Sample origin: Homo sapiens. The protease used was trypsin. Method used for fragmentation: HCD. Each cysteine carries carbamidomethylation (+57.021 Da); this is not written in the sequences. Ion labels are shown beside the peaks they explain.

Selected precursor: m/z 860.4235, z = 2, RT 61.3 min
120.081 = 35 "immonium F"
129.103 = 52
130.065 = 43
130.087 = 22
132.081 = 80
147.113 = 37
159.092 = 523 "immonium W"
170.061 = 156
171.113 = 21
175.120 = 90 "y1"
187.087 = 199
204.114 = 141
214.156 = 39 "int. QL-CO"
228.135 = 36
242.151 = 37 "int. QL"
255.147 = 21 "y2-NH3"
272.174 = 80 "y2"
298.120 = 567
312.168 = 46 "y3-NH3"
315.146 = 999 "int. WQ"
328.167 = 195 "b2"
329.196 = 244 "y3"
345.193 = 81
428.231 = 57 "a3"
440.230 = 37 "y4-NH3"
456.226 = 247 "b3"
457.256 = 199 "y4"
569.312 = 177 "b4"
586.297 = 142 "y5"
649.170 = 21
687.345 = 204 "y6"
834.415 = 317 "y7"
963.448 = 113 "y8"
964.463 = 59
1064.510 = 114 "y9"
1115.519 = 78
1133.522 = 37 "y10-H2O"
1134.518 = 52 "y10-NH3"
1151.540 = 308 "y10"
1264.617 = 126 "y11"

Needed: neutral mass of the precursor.
Mass (neutral) 1718.832 Da, computed as (m/z − 1.00728) × 2.

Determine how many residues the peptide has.
Its length is 14 residues.

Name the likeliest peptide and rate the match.
[+42.0106]-VWQLSTEFTEQGPR (very high)